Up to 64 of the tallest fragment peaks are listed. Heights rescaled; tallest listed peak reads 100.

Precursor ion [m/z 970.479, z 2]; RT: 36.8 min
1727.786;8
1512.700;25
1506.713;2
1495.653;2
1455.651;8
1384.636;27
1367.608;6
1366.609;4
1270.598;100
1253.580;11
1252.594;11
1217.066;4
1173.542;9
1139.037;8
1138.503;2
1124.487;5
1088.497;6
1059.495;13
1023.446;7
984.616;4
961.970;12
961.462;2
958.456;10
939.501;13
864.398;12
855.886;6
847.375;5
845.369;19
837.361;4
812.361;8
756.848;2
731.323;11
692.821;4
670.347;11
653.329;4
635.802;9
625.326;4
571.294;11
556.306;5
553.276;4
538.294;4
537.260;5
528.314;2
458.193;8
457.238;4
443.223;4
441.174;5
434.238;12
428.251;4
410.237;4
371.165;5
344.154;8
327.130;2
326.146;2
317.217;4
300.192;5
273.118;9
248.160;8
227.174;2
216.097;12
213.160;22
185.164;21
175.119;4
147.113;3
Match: IVSQGANPNTLNC(+57.02)HWTK, very high
PTMs: carbamidomethylation on C13
Molecular formula: C83H130N26O26S
Theoretical neutral mass: 1938.9370 Da
Cleavages seen: 15 of 16
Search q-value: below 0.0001
What each peak is: y1 (147.113), a2 (185.164), b2 (213.160), internal-SQ (216.097), y2 (248.160), internal-SQG (273.118), b3 (300.192), internal-NPN (326.146), internal-SQGA (344.154), internal-QGAN (371.165), b4-H2O (410.237), b4 (428.251), y3 (434.238), internal-NTLN (443.223), a6 (528.314), b6-H2O (538.294), b6 (556.306), y4 (571.294), y10++ (635.802), b7-NH3 (653.329), b7 (670.347), y11++ (692.821), y5 (731.323), y13++ (756.848), y14-NH3++ (812.361), y6 (845.369), y15-NH3++ (855.886), y15++ (864.398), y7 (958.456), p-H2O++ (961.462), p-NH3++ (961.970), y8 (1059.495), y9 (1173.542), y10-H2O (1252.594), y10-NH3 (1253.580), y10 (1270.598), y11-H2O (1366.609), y11-NH3 (1367.608), y11 (1384.636), y12 (1455.651), y13-NH3 (1495.653), b14 (1506.713), y13 (1512.700), y15 (1727.786)

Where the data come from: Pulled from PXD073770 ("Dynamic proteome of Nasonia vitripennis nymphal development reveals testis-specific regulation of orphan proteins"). Sample species: Nasonia vitripennis. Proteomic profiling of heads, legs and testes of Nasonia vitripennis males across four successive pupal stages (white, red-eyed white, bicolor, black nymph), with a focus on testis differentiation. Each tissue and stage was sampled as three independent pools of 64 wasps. Enzymatic digestion was performed using trypsin. For these measurements the instrument was Q Exactive HF.